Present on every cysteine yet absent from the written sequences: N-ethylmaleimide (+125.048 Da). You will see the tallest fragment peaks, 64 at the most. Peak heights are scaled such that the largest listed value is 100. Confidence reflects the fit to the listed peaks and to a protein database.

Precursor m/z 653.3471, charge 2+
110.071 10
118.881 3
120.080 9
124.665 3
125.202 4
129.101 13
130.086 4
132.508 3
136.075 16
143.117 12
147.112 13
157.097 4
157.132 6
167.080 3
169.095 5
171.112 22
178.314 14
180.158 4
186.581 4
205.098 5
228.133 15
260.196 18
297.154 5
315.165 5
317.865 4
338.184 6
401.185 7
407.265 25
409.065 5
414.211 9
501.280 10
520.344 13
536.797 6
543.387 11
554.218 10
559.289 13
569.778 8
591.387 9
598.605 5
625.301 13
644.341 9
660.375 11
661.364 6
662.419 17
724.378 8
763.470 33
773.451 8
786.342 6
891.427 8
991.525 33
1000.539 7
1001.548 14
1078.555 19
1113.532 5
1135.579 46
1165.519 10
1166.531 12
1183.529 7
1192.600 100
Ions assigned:
147.112,y1
260.196,y2
407.265,y3
520.344,y4
591.387,y5
662.419,y6
763.470,y7
991.525,y8
1078.555,y9
1135.579,y10
1192.600,y11
171.112,b2
228.133,b3
315.165,b4
786.342,b8
129.101,y1-18
130.086,y1-17
559.289,y10-18(2+)
297.154,b4-18
143.117,a2
644.341,precursor-18(2+)
120.080,immonium F
Sequence: LGGSCTAAIFLK (almost certain)
Molecular formula: C59H96N14O17S | Mass error: -0.2 ppm | Explained intensity: 62% | Backbone bonds with an ion: 11 of 11 | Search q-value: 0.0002

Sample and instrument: The study covers Yarrowia lipolytica and Rhodotorula toruloides. Recorded for this sample: strain: IFO0880; material: cells; method: label-free data-dependent acquisition, Orbitrap Fusion Lumos. Digest: trypsin. Dissociation method: HCD.